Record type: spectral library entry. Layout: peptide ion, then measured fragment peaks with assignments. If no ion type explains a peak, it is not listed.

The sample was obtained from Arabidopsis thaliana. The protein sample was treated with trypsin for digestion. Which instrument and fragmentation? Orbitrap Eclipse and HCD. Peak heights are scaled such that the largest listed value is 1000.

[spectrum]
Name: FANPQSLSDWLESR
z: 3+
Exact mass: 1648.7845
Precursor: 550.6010
mz|I(rel)|Annotation
892.409|622|y7+
805.381|329|y6+
690.357|740|y5+
504.278|1000|y4+
391.193|960|y3+
333.155|316|b3+
262.150|727|y2+
175.118|326|y1+
159.091|697|immonium W
120.080|432|immonium F
Certainty: 0.99